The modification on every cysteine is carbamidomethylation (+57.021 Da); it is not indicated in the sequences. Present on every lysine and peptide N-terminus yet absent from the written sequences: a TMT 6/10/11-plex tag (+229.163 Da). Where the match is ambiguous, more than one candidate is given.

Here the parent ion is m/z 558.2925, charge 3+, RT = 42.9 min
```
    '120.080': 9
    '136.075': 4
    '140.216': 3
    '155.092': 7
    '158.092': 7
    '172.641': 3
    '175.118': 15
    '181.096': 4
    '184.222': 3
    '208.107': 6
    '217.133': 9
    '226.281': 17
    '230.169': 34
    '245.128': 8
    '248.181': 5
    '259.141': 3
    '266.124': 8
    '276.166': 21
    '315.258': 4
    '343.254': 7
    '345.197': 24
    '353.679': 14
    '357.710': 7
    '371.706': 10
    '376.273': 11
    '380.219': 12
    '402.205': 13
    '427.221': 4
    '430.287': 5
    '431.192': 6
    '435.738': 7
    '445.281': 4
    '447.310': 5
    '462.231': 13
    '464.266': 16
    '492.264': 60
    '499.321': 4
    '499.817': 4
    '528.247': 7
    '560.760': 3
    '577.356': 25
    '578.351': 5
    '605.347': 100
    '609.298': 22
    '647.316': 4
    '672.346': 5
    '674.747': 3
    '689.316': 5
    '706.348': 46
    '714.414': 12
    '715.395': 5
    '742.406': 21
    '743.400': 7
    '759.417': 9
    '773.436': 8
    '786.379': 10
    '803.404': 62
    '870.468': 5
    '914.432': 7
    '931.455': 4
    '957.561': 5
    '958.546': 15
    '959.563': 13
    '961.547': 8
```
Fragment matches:
imm. F: 120.080
y1-NH3: 158.092
y1: 175.118
internal-PF-CO: 217.133
cleaved tag: 230.169
internal-PF: 245.128
y2-NH3: 259.141
internal-HQ: 266.124
y2: 276.166
b1: 345.197
y6++: 353.679
b4++: 371.706
y7++: 402.205
b5-NH3++: 427.221
internal-PFGE: 431.192
b5++: 435.738
y4: 462.231
a2: 464.266
b2: 492.264
internal-PPFGE: 528.247
a3: 577.356
b3: 605.347
y5: 609.298
y6: 706.348
a4: 714.414
b4: 742.406
y7-NH3: 786.379
y7: 803.404
b5: 870.468
y8-NH3: 914.432
y8: 931.455
Putative peptide: DFLHQPPFGETR (confident, 99%)
Modified residues: only the fixed ones
Formula: C74[13C]4H114N19[15N]O21
Precursor mass error: -0.9 ppm
Bond coverage: 10 of 11
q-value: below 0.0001
Organism: Homo sapiens
Neutral mass: 1671.856 Da
Stretches of unproven order: G9-E10

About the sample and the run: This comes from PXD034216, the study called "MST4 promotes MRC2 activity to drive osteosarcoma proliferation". organism=Homo sapiens. Experimental condition: strain: SaOS-2; material: osteosarcoma cells; tmt mix: MST4 overexpression and empty vector control, three replicates each. The protease used was trypsin. Which instrument and fragmentation? Orbitrap Fusion and HCD.